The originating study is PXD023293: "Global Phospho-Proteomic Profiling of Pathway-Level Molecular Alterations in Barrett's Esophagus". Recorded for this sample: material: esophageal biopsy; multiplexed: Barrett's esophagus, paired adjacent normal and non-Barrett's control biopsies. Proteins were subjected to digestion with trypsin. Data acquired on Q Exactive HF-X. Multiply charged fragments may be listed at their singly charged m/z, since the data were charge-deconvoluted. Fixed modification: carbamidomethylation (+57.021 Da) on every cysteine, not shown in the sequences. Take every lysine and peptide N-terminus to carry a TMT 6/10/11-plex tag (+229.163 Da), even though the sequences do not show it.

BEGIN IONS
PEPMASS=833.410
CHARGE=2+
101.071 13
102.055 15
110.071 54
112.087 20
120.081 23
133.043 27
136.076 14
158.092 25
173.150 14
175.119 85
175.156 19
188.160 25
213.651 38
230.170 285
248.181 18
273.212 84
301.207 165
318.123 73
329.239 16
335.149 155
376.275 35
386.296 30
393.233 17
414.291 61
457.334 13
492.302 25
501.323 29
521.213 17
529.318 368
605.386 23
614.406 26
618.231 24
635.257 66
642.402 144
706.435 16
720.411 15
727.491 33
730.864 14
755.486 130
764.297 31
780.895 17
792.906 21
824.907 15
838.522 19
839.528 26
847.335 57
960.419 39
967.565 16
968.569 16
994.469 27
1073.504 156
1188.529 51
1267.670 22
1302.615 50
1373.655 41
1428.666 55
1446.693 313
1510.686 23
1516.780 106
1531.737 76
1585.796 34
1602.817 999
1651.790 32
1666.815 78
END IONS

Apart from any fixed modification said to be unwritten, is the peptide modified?
Reportable modification: yes; oxidation on M6.

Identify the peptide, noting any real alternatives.
1) ALDLLM[Oxidation]ENGECR | near certain, 99%

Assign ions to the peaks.
102.055 immonium E, 112.087 immonium R-NH3, 133.043 immonium C(cam), 158.092 y1-NH3, 175.119 y1, 230.170 whole tag, 273.212 a1, 301.207 b1, 318.123 y2-NH3, 335.149 y2, 386.296 a2, 414.291 b2, 501.323 a3, 521.213 y4, 529.318 b3, 614.406 a4, 618.231 y5-NH3, 635.257 y5, 642.402 b4, 727.491 a5, 755.486 b5, 764.297 y6, 838.522 b6-CH4SO, 847.335 y7-CH4SO, 960.419 y8-CH4SO, 967.565 b7-CH4SO, 968.569 b7-CH4SO iso1, 1073.504 y9-CH4SO, 1188.529 y10-CH4SO, 1267.670 b10-CH4SO

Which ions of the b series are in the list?
b1, b2, b3, b4 and b5.